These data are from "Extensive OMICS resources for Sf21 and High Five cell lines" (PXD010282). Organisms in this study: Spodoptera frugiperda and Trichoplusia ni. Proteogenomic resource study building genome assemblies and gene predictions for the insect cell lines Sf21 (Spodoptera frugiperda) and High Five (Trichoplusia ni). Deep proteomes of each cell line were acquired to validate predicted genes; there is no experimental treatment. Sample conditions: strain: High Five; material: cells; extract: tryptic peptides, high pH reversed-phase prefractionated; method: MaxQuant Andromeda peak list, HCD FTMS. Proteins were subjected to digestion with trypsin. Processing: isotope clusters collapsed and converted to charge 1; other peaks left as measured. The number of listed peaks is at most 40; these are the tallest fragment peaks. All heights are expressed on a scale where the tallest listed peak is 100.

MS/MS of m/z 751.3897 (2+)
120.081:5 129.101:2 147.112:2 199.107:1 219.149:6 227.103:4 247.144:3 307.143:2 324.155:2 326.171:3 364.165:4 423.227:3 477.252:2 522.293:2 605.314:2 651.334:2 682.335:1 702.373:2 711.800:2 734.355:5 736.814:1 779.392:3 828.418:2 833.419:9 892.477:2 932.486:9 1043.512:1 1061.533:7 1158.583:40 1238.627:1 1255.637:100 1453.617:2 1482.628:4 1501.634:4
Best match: VFPPEVVEQLGC(cam)K - confident, 99%
Precursor mass error: +0.1 ppm | Share of listed intensity explained: 90% | Bond coverage: 11 of 12 | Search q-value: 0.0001 | Observed mass: 1500.765 Da | Order not shown by the fragments: V1-F2
Peak labels:
120.081 5 imm F
129.101 2 y1-18
147.112 2 y1
199.107 1 internal-PE-28
219.149 6 a2
227.103 4 internal-PE
247.144 3 b2
307.143 2 y2
324.155 2 internal-PPE
326.171 3 internal-PEV
364.165 4 y3
423.227 3 internal-PPEV
477.252 2 y4
522.293 2 internal-PPEVV
605.314 2 y5
651.334 2 internal-PPEVVE
682.335 1 ?
702.373 2 ?
711.800 2 ?
734.355 5 y6
736.814 1 ?
779.392 3 ?
828.418 2 ?
833.419 9 y7
892.477 2 ?
932.486 9 y8
1043.512 1 y9-18
1061.533 7 y9
1158.583 40 y10
1238.627 1 ?
1255.637 100 y11
1453.617 2 ?
1482.628 4 ?
1501.634 4 ?